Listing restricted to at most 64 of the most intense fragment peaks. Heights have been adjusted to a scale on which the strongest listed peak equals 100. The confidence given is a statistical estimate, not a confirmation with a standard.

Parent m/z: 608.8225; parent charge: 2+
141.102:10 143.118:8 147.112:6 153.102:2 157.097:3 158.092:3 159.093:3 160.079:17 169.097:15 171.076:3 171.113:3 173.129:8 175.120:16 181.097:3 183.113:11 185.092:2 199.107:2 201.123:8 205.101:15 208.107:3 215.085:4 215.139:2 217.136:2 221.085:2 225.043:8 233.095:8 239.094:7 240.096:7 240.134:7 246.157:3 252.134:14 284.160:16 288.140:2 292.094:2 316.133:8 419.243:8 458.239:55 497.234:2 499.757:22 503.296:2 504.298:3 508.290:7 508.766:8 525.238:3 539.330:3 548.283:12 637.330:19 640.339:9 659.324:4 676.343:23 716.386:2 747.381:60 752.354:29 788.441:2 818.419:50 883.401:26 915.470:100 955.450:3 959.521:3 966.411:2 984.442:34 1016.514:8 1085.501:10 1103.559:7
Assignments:
915.470,y8+
747.381,y6+
458.239,y8++
818.419,y7+
676.343,y5+
499.757,y9-H2O++
175.120,y1+
284.160,b3-H2O+
169.097,internal-PA
548.283,y4+
183.113,b2-H2O+
141.102,internal-PA-CO
419.243,y3+
173.129,a2+
201.123,b2+
1016.514,y9+
508.766,y9++
240.134,internal-PAA
1103.559,y10+
659.324,y5-NH3+
171.113,internal-TP-CO
158.092,y1-NH3+
181.097,internal-TP-H2O
199.107,internal-TP
497.234,internal-PAAQE
Leading candidate: LSTPAAQEMIR 99%
Mods: none; Elemental formula: C51H89N15O17S; Monoisotopic mass: 1215.6282 Da; Mass error: +1.9 ppm; Bond coverage: 9 of 10; Taxon: Bdellovibrio bacteriovorus; Observed mass: 1215.630 Da; Order not shown by the fragments: M9-I10
Likely interfering peptide: MTTMDEYVAR, charge 2, m/z 608.77; its peaks: b2+ 233.095, y2+ 246.157, y4+ 508.290, y5+ 637.330, y6+ 752.354, y7+ 883.401, y8+ 984.442

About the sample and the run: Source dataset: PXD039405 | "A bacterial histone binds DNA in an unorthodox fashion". Recorded for this sample: organism: Bdellovibrio bacteriovorus; material: cells; extract: whole cell extract; method: Q Exactive, HCD, 120 min gradient. Proteins were digested with trypsin. Fragmented using HCD.